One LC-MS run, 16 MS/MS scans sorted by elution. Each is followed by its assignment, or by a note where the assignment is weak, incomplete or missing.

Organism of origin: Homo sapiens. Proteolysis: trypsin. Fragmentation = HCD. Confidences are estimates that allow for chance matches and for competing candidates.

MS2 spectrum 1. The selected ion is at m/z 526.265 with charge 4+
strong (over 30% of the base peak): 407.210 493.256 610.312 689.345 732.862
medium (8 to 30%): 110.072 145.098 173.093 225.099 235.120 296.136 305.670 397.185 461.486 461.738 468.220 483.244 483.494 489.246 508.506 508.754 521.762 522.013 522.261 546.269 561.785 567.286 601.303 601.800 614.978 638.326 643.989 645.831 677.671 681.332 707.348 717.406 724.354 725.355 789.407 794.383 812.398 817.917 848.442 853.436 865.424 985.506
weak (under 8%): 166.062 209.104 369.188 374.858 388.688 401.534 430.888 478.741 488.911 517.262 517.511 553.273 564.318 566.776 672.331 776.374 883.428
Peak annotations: 717.41 = y6, 848.44 = y7, 985.51 = y8, 493.26 = y8++, 561.79 = y9++, 374.86 = y9+++, 610.31 = y10++, 407.21 = y10+++, 645.83 = y11++, 430.89 = y11+++, 689.35 = y12++, 732.86 = y13++, 488.91 = y13+++, 789.41 = y14++, 817.92 = y15++, 853.44 = y16++, 614.98 = y17+++, 461.49 = y17++++, 643.99 = y18+++, 483.24 = y18++++, 677.67 = y19+++, 508.51 = y19++++, 173.09 = b2, 397.19 = b4, 468.22 = b5, 638.33 = b7, 725.36 = b8, 812.40 = b9, 883.43 = b10, 553.27 = y9-NH3++, 601.30 = y10-H2O++, 601.80 = y10-NH3++, 724.35 = y13-NH3++, 707.35 = b8-H2O, 794.38 = b9-H2O, 865.42 = b10-H2O, 145.10 = a2, 369.19 = a4, 521.76 = prec-H2O++++, 522.01 = prec-NH3++++, 209.10 = int. HA, 225.10 = int. SH, 235.12 = int. PH, 296.14 = int. SHA, 110.07 = imm H, 461.74 = y17++++ iso1, 483.49 = y18++++ iso1, 508.75 = y19++++ iso1, 522.26 = prec-NH3++++ iso1
Hits:
1. ATSHAGLSSAPHHMAQRSQK | 99%

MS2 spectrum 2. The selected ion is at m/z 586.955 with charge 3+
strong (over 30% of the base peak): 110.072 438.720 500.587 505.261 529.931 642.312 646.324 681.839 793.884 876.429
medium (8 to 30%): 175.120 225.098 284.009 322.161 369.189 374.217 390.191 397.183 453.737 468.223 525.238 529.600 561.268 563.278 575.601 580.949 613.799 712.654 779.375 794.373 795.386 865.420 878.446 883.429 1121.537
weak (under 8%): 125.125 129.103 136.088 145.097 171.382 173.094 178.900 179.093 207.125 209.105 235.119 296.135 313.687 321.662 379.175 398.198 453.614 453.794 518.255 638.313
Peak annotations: 175.12 = y1, 374.22 = y3, 505.26 = y4, 642.31 = y5, 321.66 = y5++, 779.38 = y6, 390.19 = y6++, 876.43 = y7, 438.72 = y7++, 1121.54 = y10, 561.27 = y10++, 646.32 = y12++, 681.84 = y13++, 793.88 = y15++, 563.28 = y16+++, 173.09 = b2, 397.18 = b4, 468.22 = b5, 525.24 = b6, 883.43 = b10, 379.18 = b4-H2O, 794.37 = b9-H2O, 865.42 = b10-H2O, 145.10 = a2, 369.19 = a4, 580.95 = prec-H2O+++, 207.13 = int. PH-CO, 209.11 = int. HA, 225.10 = int. SH, 235.12 = int. PH, 296.14 = int. SHA, 110.07 = imm H
Hits:
1. ATSHAGLSSAPHHMAQR | 99%

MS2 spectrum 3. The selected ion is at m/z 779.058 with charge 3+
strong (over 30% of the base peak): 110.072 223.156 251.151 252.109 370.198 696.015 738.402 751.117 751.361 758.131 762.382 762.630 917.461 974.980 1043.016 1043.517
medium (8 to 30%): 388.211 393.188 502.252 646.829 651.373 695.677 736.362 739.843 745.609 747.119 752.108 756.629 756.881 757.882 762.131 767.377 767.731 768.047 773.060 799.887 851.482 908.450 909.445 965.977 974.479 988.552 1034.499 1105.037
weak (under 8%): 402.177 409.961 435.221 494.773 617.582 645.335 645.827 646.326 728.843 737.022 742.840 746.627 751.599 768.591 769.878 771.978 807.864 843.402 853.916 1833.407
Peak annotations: 651.37 = y5, 738.40 = y6, 851.48 = y7, 988.55 = y8, 494.77 = y8++, 917.46 = y16++, 974.48 = y17++, 1043.02 = y18++, 695.68 = y18+++, 251.15 = b2, 388.21 = b3, 502.25 = b4, 742.84 = b13++, 908.45 = y16-H2O++, 965.98 = y17-NH3++, 1034.50 = y18-NH3++, 370.20 = b3-H2O, 223.16 = a2, 773.06 = prec-H2O+++, 252.11 = int. HN, 110.07 = imm H, 696.02 = y18+++ iso1, 974.98 = y17++ iso1, 1043.52 = y18++ iso1
Hits:
1. HLHNPSSGQNFQHLSPNRHK | 90%

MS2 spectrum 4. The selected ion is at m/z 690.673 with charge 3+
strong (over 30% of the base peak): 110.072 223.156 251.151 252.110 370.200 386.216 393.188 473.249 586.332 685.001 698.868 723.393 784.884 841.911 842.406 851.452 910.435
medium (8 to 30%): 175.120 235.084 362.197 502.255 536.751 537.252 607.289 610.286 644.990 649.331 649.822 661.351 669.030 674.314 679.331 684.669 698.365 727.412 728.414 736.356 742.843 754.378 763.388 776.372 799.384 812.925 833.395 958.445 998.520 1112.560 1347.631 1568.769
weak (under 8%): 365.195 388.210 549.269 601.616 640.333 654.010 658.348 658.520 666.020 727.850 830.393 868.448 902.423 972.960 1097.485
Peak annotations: 175.12 = y1, 386.22 = y3, 473.25 = y4, 586.33 = y5, 723.39 = y6, 362.20 = y6++, 851.45 = y7, 998.52 = y8, 1112.56 = y9, 649.33 = y11++, 736.36 = y13++, 1568.77 = y14, 784.88 = y14++, 841.91 = y15++, 910.44 = y16++, 607.29 = y16+++, 644.99 = y17+++, 251.15 = b2, 388.21 = b3, 502.26 = b4, 830.39 = b8, 958.45 = b9, 536.75 = b10++, 610.29 = b11++, 1347.63 = b12, 674.31 = b12++, 742.84 = b13++, 799.38 = b14++, 727.85 = y13-NH3++, 776.37 = y14-NH3++, 833.40 = y15-NH3++, 370.20 = b3-H2O, 223.16 = a2, 684.67 = prec-H2O+++, 685.00 = prec-NH3+++, 252.11 = int. HN, 365.20 = int. LHN, 110.07 = imm H, 537.25 = b10++ iso1, 842.41 = y15++ iso1
Hits:
1. HLHNPSSGQNFQHLSPNR | 99%

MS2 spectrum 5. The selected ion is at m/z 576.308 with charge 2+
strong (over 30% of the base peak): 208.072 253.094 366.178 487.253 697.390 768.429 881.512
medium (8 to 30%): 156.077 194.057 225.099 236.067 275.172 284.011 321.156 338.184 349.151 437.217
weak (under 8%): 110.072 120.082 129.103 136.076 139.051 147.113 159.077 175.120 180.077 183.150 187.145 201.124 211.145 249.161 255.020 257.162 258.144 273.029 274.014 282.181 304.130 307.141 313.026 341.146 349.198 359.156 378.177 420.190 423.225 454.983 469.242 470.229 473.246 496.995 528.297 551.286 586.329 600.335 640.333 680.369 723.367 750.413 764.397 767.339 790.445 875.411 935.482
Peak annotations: 147.11 = y1, 275.17 = y2, 487.25 = y4, 600.34 = y5, 697.39 = y6, 349.20 = y6++, 768.43 = y7, 881.51 = y8, 129.10 = y1-H2O, 257.16 = y2-H2O, 258.14 = y2-NH3, 469.24 = y4-H2O, 470.23 = y4-NH3, 680.37 = y6-NH3, 750.41 = y7-H2O, 253.09 = b2-H2O, 366.18 = b3-H2O, 437.22 = b4-H2O, 183.15 = int. PL-CO, 211.15 = int. PL, 282.18 = int. LAP, 341.15 = int. PDQ, 423.23 = int. PLPD, 551.29 = int. PLPDQ
Hits:
1. (+42.01)-NNLAPLPDQK | 99%

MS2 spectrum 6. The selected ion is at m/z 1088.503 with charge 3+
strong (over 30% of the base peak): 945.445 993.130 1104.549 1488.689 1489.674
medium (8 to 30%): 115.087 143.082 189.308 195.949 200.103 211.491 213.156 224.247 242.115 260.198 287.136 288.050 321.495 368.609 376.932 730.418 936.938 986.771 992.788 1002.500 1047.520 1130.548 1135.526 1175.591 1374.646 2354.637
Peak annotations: 260.20 = y2, 730.42 = y6, 1047.52 = y9, 1104.55 = y10, 1175.59 = y11, 945.45 = y18++, 1130.55 = y21++, 1488.69 = y28++, 143.08 = b2, 200.10 = b3, 287.14 = b4, 936.94 = y18-NH3++, 115.09 = a2, 242.12 = int. GSP
Hits:
1. AAGSPSSSDQDEKLPGQDESTAGTSEQNDILK with an M+1 precursor | 90%

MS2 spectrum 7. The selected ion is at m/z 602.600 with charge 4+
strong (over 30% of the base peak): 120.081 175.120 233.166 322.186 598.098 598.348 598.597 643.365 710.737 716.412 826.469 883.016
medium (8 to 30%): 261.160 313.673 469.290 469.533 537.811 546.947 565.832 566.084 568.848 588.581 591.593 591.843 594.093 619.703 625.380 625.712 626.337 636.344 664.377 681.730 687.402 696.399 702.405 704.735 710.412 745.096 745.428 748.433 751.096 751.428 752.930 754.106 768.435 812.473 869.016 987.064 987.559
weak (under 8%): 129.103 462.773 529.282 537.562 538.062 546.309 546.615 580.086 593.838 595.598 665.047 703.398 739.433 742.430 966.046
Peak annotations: 175.12 = y1, 546.31 = y4, 643.37 = y5, 322.19 = y5++, 462.77 = y8++, 568.85 = y10++, 625.38 = y16+++, 687.40 = y18+++, 716.41 = y19+++, 537.56 = y19++++, 754.11 = y20+++, 565.83 = y20++++, 261.16 = b2, 636.34 = b11++, 742.43 = b13++, 826.47 = b15++, 883.02 = b16++, 745.10 = b20+++, 529.28 = y4-NH3, 626.34 = y5-NH3, 313.67 = y5-NH3++, 966.05 = b18-H2O++, 233.17 = a2, 598.10 = prec-H2O++++, 598.35 = prec-NH3++++, 120.08 = imm F, 537.81 = y19++++ iso1, 538.06 = y19++++ iso2, 566.08 = y20++++ iso1, 598.60 = prec-NH3++++ iso1, 625.71 = y16+++ iso1, 745.43 = b20+++ iso1
Hits:
1. FLSGEPLRTNRVLPAIPSQRR | 99%

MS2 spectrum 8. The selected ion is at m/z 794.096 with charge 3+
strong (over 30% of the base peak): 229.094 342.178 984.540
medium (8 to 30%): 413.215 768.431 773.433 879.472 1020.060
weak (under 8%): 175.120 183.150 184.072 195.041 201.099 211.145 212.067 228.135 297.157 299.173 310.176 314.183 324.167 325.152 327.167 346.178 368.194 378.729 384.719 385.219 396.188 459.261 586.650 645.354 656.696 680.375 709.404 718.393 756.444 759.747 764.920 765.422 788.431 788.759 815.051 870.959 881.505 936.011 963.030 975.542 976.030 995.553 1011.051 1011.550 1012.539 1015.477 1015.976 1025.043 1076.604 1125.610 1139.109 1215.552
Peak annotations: 175.12 = y1, 756.44 = y6, 378.73 = y6++, 645.35 = y11++, 709.40 = y12++, 773.43 = y13++, 879.47 = y15++, 936.01 = y16++, 984.54 = y17++, 1020.06 = y18++, 680.38 = y18+++, 1076.60 = y19++, 229.09 = b2, 342.18 = b3, 413.22 = b4, 1125.61 = y10-NH3, 764.92 = y13-NH3++, 870.96 = y15-NH3++, 975.54 = y17-H2O++, 976.03 = y17-NH3++, 1011.05 = y18-H2O++, 212.07 = b2-NH3, 324.17 = b3-H2O, 325.15 = b3-NH3, 396.19 = b4-NH3, 201.10 = a2, 314.18 = a3, 385.22 = a4, 788.43 = prec-NH3+++, 183.15 = int. PL-CO, 211.15 = int. PL, 228.14 = int. NL, 299.17 = int. NLA, 765.42 = y13-NH3++ iso1, 788.76 = prec-NH3+++ iso1, 1011.55 = y18-H2O++ iso1
Hits:
1. NNLAPLPDQKFLSGEPLRTNR | 99%

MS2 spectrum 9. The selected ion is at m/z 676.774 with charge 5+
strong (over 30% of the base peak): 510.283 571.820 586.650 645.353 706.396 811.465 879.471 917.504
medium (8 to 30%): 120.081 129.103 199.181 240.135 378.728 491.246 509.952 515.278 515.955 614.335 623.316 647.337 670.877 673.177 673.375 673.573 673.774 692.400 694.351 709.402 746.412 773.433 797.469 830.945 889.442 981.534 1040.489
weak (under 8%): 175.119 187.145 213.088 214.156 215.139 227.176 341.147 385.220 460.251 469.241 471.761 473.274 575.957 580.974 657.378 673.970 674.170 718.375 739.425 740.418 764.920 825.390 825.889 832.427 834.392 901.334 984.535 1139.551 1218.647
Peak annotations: 175.12 = y1, 378.73 = y6++, 471.76 = y8++, 515.28 = y9++, 571.82 = y10++, 645.35 = y11++, 709.40 = y12++, 473.27 = y12+++, 773.43 = y13++, 515.96 = y13+++, 830.95 = y14++, 879.47 = y15++, 586.65 = y15+++, 984.54 = y17++, 385.22 = b3, 614.34 = b10++, 670.88 = b11++, 706.40 = b12++, 811.47 = b14++, 917.50 = b16++, 981.53 = b17++, 746.41 = b19+++, 739.43 = y6-NH3, 764.92 = y13-NH3++, 673.18 = prec-NH3^5, 213.09 = int. PD, 341.15 = int. PDQ, 469.24 = int. PDQK, 120.08 = imm F, 673.38 = prec-NH3^5 iso1, 673.57 = prec-NH3^5 iso2, 673.77 = prec-NH3^5 iso3
Hits:
1. IRDLPFTRNNLAPLPDQKFLSGEPLRTNR with an M+1 precursor | 90%

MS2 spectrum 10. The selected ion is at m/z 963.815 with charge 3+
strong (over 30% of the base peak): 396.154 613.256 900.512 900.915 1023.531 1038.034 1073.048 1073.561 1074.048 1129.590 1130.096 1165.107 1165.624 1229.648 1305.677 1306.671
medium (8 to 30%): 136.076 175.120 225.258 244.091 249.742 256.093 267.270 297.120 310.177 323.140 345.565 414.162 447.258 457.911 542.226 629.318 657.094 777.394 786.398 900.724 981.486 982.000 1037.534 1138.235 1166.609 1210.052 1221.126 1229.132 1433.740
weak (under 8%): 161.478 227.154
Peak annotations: 310.18 = y2, 1023.53 = y8, 1305.68 = y11, 1433.74 = y13, 981.49 = y17++, 1038.03 = y18++, 1073.56 = y19++, 1130.10 = y20++, 1165.62 = y21++, 1229.65 = y22++, 777.39 = y14-NH3++, 1221.13 = y22-NH3++, 256.09 = b3-H2O, 414.16 = b5-H2O, 542.23 = b6-H2O, 613.26 = b7-H2O, 136.08 = imm Y, 1306.67 = y11 iso1
Hits:
1. EGSSAQALALYVQ(+0.98)HGAPANPQNFNIYK | 70%
2. EGSSAQALALYVQHGAPAN(+0.98)PQNFNIYK | 20%
3. other | 10%
These differ only in where the modification sits.

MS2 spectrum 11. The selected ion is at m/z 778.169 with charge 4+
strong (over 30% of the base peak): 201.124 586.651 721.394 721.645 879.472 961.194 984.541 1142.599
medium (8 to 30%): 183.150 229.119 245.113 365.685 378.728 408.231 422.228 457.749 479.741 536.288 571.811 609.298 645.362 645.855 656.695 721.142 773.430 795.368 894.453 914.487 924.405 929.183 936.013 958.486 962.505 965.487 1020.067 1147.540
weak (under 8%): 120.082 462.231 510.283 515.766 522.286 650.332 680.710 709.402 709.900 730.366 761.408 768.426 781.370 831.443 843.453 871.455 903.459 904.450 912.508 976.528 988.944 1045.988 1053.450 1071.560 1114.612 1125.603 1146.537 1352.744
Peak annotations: 378.73 = y6++, 645.36 = y11++, 709.40 = y12++, 773.43 = y13++, 879.47 = y15++, 586.65 = y15+++, 936.01 = y16++, 984.54 = y17++, 1020.07 = y18++, 961.19 = y25+++, 721.14 = y25++++, 229.12 = b2, 958.49 = b8, 479.74 = b8++, 1071.56 = b9, 536.29 = b9++, 1142.60 = b10, 571.81 = b10++, 1352.74 = b12, 656.70 = b17+++, 1125.60 = y10-NH3, 201.12 = a2, 1114.61 = a10, 730.37 = int. PFTRNN, 120.08 = imm F, 709.90 = y12++ iso1, 721.39 = y25++++ iso1, 721.65 = y25++++ iso2
Hits:
1. DLPFTRNNLAPLPDQKFLSGEPLRTNR | 90%

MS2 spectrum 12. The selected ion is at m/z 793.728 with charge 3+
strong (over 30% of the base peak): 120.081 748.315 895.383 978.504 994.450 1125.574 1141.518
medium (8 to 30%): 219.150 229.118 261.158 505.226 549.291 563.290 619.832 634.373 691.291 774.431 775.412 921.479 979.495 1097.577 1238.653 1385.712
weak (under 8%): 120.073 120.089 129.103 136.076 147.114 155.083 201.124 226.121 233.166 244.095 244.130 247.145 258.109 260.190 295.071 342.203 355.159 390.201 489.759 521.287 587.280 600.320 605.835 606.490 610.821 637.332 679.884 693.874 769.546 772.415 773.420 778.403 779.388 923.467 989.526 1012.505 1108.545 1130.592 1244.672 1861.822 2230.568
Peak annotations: 147.11 = y1, 261.16 = y2, 390.20 = y3, 505.23 = y4, 691.29 = y6, 748.32 = y7, 895.38 = y8, 994.45 = y9, 1141.52 = y10, 979.50 = y18++, 521.29 = b5, 634.37 = b6, 921.48 = b9, 978.50 = b10, 489.76 = b10++, 1125.57 = b11, 563.29 = b11++, 1238.65 = b12, 619.83 = b12++, 1385.71 = b13, 129.10 = y1-H2O, 244.13 = y2-NH3, 774.43 = b8-H2O, 775.41 = b8-NH3, 1108.55 = b11-NH3, 610.82 = b12-H2O++, 1097.58 = a11, 201.12 = int. LS, 219.15 = int. FV-CO, 244.10 = int. EN, 247.15 = int. FV, 258.11 = int. AEG, 120.08 = imm F
Hits:
1. INHGVLSAEGFLFVFGGQ(+0.98)DENK | 99%

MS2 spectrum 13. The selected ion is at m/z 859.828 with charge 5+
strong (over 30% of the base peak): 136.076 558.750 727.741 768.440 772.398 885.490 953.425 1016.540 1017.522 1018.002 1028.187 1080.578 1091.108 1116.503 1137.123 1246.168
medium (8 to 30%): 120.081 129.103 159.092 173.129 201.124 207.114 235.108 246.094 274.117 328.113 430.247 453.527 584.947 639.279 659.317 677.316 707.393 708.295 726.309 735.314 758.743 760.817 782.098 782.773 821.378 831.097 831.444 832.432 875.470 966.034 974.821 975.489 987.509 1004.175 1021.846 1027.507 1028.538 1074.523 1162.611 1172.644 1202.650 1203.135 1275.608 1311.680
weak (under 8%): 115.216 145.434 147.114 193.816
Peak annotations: 147.11 = y1, 966.03 = y17++, 1016.54 = y18++, 1080.58 = y19++, 1137.12 = y20++, 1202.65 = y21++, 1246.17 = y22++, 831.10 = y22+++, 1311.68 = y23++, 974.82 = y25+++, 1027.51 = y27+++, 639.28 = b6, 726.31 = b7, 953.43 = b9, 1116.50 = b10, 558.75 = b10++, 129.10 = y1-H2O, 708.30 = b7-H2O, 821.38 = b8-H2O, 173.13 = int. SL-CO, 201.12 = int. SL, 274.12 = int. SW, 136.08 = imm Y, 159.09 = imm W
Hits:
1. DHSVAESLNYVASWNMSMLQTQDLVKSVQATTENKELK | 90%

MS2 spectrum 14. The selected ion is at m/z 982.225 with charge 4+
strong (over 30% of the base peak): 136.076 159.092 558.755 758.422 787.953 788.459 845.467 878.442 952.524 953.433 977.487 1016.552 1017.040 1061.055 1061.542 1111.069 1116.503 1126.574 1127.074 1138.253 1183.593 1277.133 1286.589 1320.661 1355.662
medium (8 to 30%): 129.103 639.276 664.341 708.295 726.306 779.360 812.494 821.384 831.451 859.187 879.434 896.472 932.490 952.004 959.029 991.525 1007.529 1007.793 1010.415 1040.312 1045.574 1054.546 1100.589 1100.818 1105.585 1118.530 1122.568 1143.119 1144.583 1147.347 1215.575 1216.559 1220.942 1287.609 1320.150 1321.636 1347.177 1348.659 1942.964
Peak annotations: 977.49 = y9, 1105.59 = y10, 831.45 = y15++, 952.00 = y17++, 1061.06 = y19++, 1126.57 = y20++, 1183.59 = y21++, 1320.15 = y23++, 1355.66 = y24++, 639.28 = b6, 726.31 = b7, 953.43 = b9, 1116.50 = b10, 558.76 = b10++, 1215.58 = b11, 1286.59 = b12, 129.10 = y1-H2O, 708.30 = b7-H2O, 821.38 = b8-H2O, 136.08 = imm Y, 159.09 = imm W, 1127.07 = y20++ iso1, 1320.66 = y23++ iso1
Hits:
1. DHSVAESLNYVASWNMSMLQTQDLVKSVQATTENK with an M+1 precursor | 90%

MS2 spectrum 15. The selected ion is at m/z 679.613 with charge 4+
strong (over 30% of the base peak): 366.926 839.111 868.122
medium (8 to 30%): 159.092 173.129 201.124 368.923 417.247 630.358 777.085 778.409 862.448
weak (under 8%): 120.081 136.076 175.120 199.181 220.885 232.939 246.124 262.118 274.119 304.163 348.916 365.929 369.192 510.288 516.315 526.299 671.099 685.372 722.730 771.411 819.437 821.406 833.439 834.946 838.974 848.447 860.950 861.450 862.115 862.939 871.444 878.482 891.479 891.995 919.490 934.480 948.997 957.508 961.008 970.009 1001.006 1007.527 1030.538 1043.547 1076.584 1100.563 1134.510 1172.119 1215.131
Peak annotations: 175.12 = y1, 304.16 = y2, 417.25 = y3, 516.32 = y4, 630.36 = y5, 878.48 = y7, 1007.53 = y8, 834.95 = y13++, 891.48 = y14++, 949.00 = y15++, 722.73 = y17+++, 777.09 = y18+++, 839.11 = y19+++, 868.12 = y20+++, 201.12 = b2, 934.48 = b7, 919.49 = b14++, 970.01 = b15++, 1043.55 = b16++, 1100.56 = b17++, 861.45 = y7-NH3, 369.19 = b3-H2O, 1030.54 = b8-NH3, 961.01 = b15-H2O++, 173.13 = a2, 246.12 = int. SW-CO, 262.12 = int. FN, 274.12 = int. SW, 120.08 = imm F, 136.08 = imm Y, 159.09 = imm W
Hits:
1. ISWYLRDIITRYQETFNVIER | 99%

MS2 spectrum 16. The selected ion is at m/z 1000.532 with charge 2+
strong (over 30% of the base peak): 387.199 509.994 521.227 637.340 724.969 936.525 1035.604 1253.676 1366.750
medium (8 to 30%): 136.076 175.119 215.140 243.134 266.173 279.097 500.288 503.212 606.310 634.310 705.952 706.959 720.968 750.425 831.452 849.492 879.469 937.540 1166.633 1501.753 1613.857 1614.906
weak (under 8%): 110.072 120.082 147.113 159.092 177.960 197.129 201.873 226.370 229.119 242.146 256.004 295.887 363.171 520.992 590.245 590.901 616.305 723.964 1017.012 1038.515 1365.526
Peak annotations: 175.12 = y1, 387.20 = y3, 500.29 = y4, 637.34 = y5, 750.43 = y6, 849.49 = y7, 936.53 = y8, 1035.60 = y9, 1166.63 = y10, 1253.68 = y11, 1366.75 = y12, 879.47 = y15++, 243.13 = b2, 521.23 = b4, 634.31 = b5, 1613.86 = b14, 503.21 = b4-H2O, 616.31 = b5-H2O, 215.14 = a2, 606.31 = a5, 229.12 = int. DI, 279.10 = int. YD, 110.07 = imm H, 136.08 = imm Y
Hits:
1. EIYDIISMVSVIHIPDR | 99%